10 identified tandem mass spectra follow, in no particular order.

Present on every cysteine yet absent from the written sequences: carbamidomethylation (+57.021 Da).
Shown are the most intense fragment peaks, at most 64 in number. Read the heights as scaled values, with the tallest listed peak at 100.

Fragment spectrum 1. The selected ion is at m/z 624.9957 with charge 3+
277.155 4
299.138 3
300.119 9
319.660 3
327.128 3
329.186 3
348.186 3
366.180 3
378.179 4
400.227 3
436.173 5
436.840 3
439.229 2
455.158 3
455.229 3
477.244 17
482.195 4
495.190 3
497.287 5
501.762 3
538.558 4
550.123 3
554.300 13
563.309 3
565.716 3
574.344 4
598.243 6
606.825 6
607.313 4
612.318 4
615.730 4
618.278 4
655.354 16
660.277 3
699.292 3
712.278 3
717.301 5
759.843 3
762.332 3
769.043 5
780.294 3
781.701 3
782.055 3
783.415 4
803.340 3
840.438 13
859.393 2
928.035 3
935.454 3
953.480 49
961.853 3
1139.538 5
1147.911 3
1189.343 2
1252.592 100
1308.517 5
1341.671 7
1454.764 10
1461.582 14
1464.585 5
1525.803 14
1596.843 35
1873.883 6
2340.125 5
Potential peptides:
1. YLAALESPIPEDKDRR	highly likely
Annotated peaks: 1596.843 y14 | 1525.803 y13 | 554.300 y9-H2O^2+ | 1454.764 y12 | 1341.671 y11 | 606.825 y10^2+ | 574.344 y4 | 277.155 b2 | 348.186 b3 | 563.309 y9^2+

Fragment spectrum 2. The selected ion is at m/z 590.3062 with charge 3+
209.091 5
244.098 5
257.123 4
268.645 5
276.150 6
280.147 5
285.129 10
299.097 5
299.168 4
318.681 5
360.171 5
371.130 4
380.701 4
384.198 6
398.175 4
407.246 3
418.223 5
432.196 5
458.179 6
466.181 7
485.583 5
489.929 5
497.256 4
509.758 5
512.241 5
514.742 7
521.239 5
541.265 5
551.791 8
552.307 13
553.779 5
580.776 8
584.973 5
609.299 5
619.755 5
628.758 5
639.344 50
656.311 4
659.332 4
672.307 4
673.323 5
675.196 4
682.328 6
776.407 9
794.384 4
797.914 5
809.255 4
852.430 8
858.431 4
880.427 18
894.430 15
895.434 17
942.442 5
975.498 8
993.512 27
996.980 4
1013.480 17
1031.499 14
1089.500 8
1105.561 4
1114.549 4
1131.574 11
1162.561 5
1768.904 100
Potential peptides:
1. RIHQESELHSYLTR	almost certain
Annotated peaks: 1768.904 p | 639.344 y5 | 993.512 b8 | 880.427 b7 | 552.307 y4 | 776.407 y6 | 852.430 a7 | 975.498 b8-H2O | 682.328 b11-NH3^2+ | 797.914 b13^2+ | 609.299 b10^2+ | 432.196 b7-NH3^2+ | 673.323 y11-NH3^2+ | 497.256 b8^2+ | 1105.561 y9 | 407.246 b3

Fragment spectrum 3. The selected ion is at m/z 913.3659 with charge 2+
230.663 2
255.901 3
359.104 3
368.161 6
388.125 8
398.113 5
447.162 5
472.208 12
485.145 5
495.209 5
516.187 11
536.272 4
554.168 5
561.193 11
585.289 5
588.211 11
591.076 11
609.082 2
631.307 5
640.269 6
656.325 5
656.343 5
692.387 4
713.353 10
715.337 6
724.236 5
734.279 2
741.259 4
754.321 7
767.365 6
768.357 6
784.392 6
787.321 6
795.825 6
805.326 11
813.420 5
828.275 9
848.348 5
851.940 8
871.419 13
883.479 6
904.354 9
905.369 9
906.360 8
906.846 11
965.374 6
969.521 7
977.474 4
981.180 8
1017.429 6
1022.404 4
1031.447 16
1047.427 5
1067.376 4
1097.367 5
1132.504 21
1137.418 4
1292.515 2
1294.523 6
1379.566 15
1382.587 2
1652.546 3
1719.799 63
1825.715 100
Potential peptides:
1. GCTQSCTCSAGAIHCR	almost certain
Annotated peaks: 1825.715 p | 1132.504 y10 | 1031.447 y9 | 1379.566 y12 | 871.419 y8 | 472.208 y3 | 516.187 b5-H2O | 713.353 y6 | 904.354 p-H2O^2+ | 754.321 y13^2+ | 795.825 y14-H2O^2+ | 784.392 y7 | 767.365 y7-NH3 | 656.325 y5 | 447.162 b4 | 585.289 y4 | 1292.515 y11

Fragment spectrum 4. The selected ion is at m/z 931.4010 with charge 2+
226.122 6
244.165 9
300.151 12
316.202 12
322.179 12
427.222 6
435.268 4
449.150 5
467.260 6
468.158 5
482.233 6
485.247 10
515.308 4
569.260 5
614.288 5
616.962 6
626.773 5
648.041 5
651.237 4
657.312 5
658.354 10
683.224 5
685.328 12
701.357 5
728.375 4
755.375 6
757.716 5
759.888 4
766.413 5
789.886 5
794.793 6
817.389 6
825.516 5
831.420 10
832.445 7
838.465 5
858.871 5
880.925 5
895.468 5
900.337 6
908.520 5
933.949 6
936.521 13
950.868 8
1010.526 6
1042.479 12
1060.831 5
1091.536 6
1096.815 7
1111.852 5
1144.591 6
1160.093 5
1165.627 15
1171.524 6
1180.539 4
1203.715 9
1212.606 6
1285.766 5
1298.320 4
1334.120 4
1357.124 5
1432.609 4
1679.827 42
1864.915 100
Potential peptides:
1. (ac)-SLGMMEEEDLAEYFR	highly likely
Annotated peaks: 685.328 y5 | 1042.479 y8 | 300.151 b3 | 485.247 y3 | 1171.524 y9 | 614.288 y4

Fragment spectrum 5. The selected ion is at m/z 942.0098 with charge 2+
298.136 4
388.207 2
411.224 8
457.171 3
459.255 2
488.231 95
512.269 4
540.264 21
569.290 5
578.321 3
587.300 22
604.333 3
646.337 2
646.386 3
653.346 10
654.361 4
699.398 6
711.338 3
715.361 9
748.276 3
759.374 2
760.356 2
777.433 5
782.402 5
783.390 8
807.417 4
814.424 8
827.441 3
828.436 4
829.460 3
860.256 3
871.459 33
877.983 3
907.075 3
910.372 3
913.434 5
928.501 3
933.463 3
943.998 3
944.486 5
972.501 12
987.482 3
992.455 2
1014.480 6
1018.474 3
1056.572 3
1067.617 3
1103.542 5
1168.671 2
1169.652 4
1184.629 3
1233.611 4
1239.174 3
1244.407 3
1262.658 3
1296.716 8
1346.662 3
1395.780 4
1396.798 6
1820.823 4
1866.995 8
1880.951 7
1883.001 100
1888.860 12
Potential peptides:
1. (ac)-STVKEQLIQNLVPEDK	highly likely
Annotated peaks: 1883.001 p | 488.231 y4 | 587.300 b5 | 715.361 b6 | 814.424 y7 | 1296.716 b11 | 569.290 b5-H2O | 777.433 y13^2+ | 828.436 b7 | 1395.780 b12 | 1168.671 y10

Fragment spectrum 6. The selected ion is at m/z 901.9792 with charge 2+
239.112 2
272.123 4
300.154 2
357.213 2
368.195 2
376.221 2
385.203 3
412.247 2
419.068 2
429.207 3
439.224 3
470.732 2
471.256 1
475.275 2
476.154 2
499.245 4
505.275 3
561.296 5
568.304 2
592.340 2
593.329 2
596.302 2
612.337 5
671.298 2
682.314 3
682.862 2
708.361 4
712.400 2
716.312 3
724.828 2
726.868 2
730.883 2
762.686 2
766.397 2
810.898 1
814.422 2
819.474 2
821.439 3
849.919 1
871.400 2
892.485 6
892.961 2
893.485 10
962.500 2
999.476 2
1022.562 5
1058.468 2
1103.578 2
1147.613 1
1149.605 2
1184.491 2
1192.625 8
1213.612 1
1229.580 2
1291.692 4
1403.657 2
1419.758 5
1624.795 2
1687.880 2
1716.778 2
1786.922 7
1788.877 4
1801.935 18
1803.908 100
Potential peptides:
1. HTSLNEVGSFLIGVSSR	highly likely
Annotated peaks: 1022.562 y10 | 682.314 b6 | 439.224 b4 | 505.275 y5 | 239.112 b2 | 892.961 p-H2O^2+ | 730.883 y14-NH3^2+ | 682.862 y13^2+

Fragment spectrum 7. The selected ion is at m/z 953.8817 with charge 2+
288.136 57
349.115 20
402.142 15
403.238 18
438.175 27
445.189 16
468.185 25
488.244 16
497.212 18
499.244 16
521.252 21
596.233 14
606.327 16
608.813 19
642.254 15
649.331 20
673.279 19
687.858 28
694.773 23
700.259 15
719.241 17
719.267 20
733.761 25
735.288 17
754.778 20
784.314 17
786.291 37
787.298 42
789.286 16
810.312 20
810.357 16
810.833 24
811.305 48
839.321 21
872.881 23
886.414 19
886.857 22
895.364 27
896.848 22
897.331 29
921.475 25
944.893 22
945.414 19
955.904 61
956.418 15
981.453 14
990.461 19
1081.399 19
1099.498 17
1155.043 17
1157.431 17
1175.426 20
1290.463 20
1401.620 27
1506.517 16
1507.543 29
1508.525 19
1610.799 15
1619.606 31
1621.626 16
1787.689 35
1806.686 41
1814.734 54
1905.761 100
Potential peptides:
1. TWISEDCTQSCTCMK	almost certain
Annotated peaks: 288.136 b2 | 786.291 y6 | 1787.689 y14-H2O | 1619.606 y13 | 897.331 y7-NH3 | 438.175 y3 | 810.312 y13^2+ | 349.115 int(SCT) | 1175.426 y9 | 1290.463 y10 | 1157.431 y9-H2O | 1506.517 y12 | 445.189 int(ISED) | 488.244 b4

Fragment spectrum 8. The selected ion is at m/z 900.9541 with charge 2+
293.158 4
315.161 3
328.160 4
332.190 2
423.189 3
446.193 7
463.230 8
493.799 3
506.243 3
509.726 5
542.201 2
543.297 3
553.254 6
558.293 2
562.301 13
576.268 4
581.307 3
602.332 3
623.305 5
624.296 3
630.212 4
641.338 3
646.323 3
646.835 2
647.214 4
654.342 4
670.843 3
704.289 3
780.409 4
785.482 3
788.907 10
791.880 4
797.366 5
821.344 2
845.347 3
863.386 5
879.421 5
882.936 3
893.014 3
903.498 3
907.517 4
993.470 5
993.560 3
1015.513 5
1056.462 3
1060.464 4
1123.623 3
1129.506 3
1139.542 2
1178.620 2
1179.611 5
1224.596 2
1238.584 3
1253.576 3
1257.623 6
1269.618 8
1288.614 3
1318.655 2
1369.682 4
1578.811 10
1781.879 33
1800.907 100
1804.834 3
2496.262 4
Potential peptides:
1. HSPMVASSTLDIVMANK	almost certain
Annotated peaks: 1800.907 p | 562.301 y5 | 788.907 y15^2+ | 463.230 y4 | 623.305 b6 | 993.470 b10-H2O | 797.366 b8 | 780.409 y15-NH3^2+ | 903.498 y8 | 315.161 y3-NH3 | 506.243 b10^2+ | 1178.620 y11 | 332.190 y3

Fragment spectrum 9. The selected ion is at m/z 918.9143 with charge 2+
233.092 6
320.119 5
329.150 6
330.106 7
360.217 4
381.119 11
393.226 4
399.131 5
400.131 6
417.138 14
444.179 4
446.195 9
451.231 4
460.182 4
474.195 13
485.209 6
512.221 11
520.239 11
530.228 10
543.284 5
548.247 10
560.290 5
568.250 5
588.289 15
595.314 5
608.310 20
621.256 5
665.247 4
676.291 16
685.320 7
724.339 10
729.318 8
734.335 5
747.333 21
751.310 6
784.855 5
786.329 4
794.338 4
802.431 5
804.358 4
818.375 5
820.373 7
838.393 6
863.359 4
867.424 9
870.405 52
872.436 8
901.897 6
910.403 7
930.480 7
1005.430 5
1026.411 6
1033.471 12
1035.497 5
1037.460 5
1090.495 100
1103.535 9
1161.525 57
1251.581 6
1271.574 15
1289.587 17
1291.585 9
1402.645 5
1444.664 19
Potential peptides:
1. EMSSLQAGYFDSQFAR	highly likely
Annotated peaks: 1090.495 y9 | 1161.525 y10 | 870.405 y7 | 747.333 b7 | 608.310 y5 | 1289.587 y11 | 676.291 b6 | 1271.574 y11-H2O | 417.138 b4-H2O | 1033.471 y8 | 520.239 a5 | 530.228 b5-H2O | 548.247 b5 | 729.318 b7-H2O | 910.403 p-NH3^2+ | 330.106 b3-H2O | 233.092 a2 | 804.358 b8 | 393.226 y3

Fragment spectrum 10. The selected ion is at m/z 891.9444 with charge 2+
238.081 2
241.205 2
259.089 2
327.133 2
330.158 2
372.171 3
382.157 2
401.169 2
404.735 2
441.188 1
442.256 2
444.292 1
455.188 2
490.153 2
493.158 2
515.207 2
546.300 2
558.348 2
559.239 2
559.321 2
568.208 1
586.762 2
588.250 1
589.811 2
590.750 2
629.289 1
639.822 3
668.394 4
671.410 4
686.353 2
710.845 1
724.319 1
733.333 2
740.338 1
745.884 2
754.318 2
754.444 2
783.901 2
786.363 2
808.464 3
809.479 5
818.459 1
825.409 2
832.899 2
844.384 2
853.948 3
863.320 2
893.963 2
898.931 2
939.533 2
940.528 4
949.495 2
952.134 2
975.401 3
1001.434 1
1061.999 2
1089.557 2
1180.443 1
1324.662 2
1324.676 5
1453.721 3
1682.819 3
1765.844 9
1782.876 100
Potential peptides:
1. SELEEQQMHLNVGLR	highly likely
Annotated peaks: 1782.876 p | 1324.676 y11 | 671.410 y6 | 975.401 b8 | 1453.721 y12 | 808.464 y7 | 844.384 b7 | 783.901 y13^2+ | 939.533 y8 | 589.811 y10-NH3^2+ | 588.250 b5 | 444.292 y4

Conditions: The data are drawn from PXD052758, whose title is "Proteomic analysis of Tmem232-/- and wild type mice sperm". Source species: Mus musculus. The protease here was trypsin. Which instrument? timsTOF Pro. Charge deconvolution was applied to those fragments whose charge was readable.